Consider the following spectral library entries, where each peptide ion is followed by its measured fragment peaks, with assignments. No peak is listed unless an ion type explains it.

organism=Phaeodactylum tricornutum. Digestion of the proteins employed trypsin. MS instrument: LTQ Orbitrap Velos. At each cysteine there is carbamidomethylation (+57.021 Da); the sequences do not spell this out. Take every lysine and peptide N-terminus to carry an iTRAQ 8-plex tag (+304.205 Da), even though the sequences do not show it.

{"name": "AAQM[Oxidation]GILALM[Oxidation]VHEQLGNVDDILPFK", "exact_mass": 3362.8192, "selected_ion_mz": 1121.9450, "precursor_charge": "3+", "masses": [695.4350, 1100.6121, 451.3130, 376.2460, 808.5160, 1421.7870, 575.3410, 915.4750, 1036.6331, 1151.6470, 447.2820, 1076.6050, 892.4710, 921.6090, 851.4560, 1005.5590, 1116.2750, 972.0150, 110.0710, 1189.7100, 1364.7510, 1222.1240, 1012.6090, 1250.7260, 1164.6100, 786.9240, 1645.9100, 1534.8810, 941.5650, 1057.5490], "heights": [10000, 2639, 2600, 2072, 1843, 1757, 1396, 1361, 1345, 1212, 1172, 1160, 1134, 1077, 1072, 1072, 1064, 916, 893, 814, 799, 765, 704, 638, 629, 623, 561, 546, 535, 524], "annotation": ["y(3)", "precursor-64^3", "y(1)", "b(1)", "y(4)", "y(10)", "b(3)", "b(14)^2", "y(6)", "y(7)", "b(2)", "b(8)", "b(6)", "y(5)", "b(13)^2", "b(7)", "precursor-17^3", "b(15)^2", "imm H", "b(9)", "y(9)", "b(20)^2", "b(8)-64", "y(8)", "b(19)^2", "b(12)^2", "y(12)-17", "y(11)", "b(7)-64", "b(17)^2"]}
Chance of being right: 0.99

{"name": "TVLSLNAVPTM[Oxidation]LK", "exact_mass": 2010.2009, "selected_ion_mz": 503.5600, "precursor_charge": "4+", "masses": [455.2720, 505.3260, 451.3150, 909.5340, 564.3990, 705.4410, 618.4110, 687.4310, 406.2580, 305.2100, 845.5390, 186.0870, 446.2660, 285.1560, 173.1280, 201.1230, 423.2710, 386.2030, 487.3160, 818.5260, 1003.6120, 299.1710, 711.4390, 315.1670, 477.3310, 228.1340, 891.5310, 406.7450, 800.5100, 812.4850], "heights": [10000, 8350, 7832, 7261, 5068, 4253, 4170, 3972, 3015, 2368, 2279, 1908, 1840, 1814, 1768, 1764, 1725, 1661, 1182, 1090, 993, 984, 958, 954, 921, 889, 859, 851, 829, 807], "annotation": ["y(5)^2", "b(2)", "y(1)", "y(5)", "y(2)", "b(4)", "b(3)", "b(4)-18", "b(1)", "intact tag", "y(5)-64", "NA internal", "y(5)-18^2", "NAV internal", "LS-28 internal", "LS internal", "y(5)-64^2", "SLNA internal", "b(2)-18", "b(5)", "b(7)", "LNA internal", "y(3)", "SLN internal", "a(2)", "LN internal", "y(5)-18", "y(4)^2", "b(5)-18", "y(4)"]}
Chance of being right: 0.99

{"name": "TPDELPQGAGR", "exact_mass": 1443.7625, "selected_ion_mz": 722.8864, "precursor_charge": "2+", "masses": [1039.5160, 827.4370, 585.3100, 175.1190, 698.3950, 568.2830, 232.1400, 305.2100, 360.1970, 942.4640, 618.3350], "heights": [10000, 6040, 5645, 3765, 3404, 3372, 2446, 2043, 1808, 1467, 1053], "annotation": ["y(10)", "y(8)", "y(6)", "y(1)", "y(7)", "y(6)-17", "y(2)", "intact tag", "y(4)", "y(9)", "b(3)"]}
Chance of being right: 0.99

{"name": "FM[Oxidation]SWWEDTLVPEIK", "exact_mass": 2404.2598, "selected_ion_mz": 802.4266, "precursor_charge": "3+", "masses": [790.4940, 395.7500, 451.3140, 872.4240, 1058.5040, 564.3990, 227.1030, 159.0920, 889.5640, 1385.6040, 1403.6230, 1187.5430, 1302.5720, 1516.7050, 452.2790, 599.3130, 305.2110, 686.3450, 316.1300, 199.1080, 217.0820, 431.1560, 340.1860, 1452.7120, 532.2020], "heights": [10000, 3301, 3088, 2563, 2274, 1953, 1505, 1365, 1311, 1241, 1177, 1030, 924, 804, 784, 626, 622, 600, 497, 458, 451, 388, 371, 304, 299], "annotation": ["y(4)", "y(4)^2", "y(1)", "b(4)", "b(5)", "y(2)", "PE internal", "imm W", "y(5)", "b(8)-18", "b(8)", "b(6)", "b(7)", "b(9)", "b(1)", "b(2)", "intact tag", "b(3)", "WE internal", "PE-28 internal", "DT internal", "WED internal", "PEI internal", "b(9)-64", "WEDT internal"]}
Chance of being right: 0.99

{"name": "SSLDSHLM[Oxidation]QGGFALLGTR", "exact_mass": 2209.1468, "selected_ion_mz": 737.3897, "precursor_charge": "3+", "masses": [466.2420, 110.0710, 794.4160, 891.5050, 1102.6000, 707.3850, 1019.5640, 716.0560, 522.7840, 596.3010, 1166.6021, 1215.6840, 931.4760, 457.2360, 834.4840, 776.4040, 175.1190, 752.3900, 731.3840, 333.1880, 1002.5370, 630.3940, 225.0990, 1279.6890, 826.4010, 592.3550, 392.2400, 305.2110, 446.2740, 559.3580, 720.3910, 903.4870, 708.8740, 338.1830, 1001.5440, 660.3310, 479.2750, 197.1040, 717.3450, 1044.5601], "heights": [10000, 8972, 8121, 7001, 6809, 6737, 6088, 5323, 4687, 3253, 2989, 2549, 2477, 2317, 2269, 2141, 2072, 1905, 1704, 1699, 1632, 1590, 1518, 1453, 1377, 1299, 1261, 1201, 1030, 1017, 1009, 931, 924, 906, 864, 775, 744, 720, 710, 623], "annotation": ["b(6)^2", "imm H", "b(5)", "y(9)", "y(11)-64", "b(4)", "y(10)", "precursor-64^3", "b(7)^2", "b(8)^2", "y(11)", "y(12)-64", "b(6)", "b(6)-18^2", "y(8)", "b(5)-18", "y(1)", "y(14)^2", "precursor-18^3", "y(3)", "y(10)-17", "y(6)", "SH internal", "y(12)", "b(13)^2", "b(3)", "b(1)", "intact tag", "y(4)", "y(5)", "y(14)-64^2", "a(6)", "y(13)^2", "SHL internal", "y(10)-18", "b(9)^2", "b(2)", "SH-28 internal", "b(11)^2", "b(7)"]}
Chance of being right: 0.99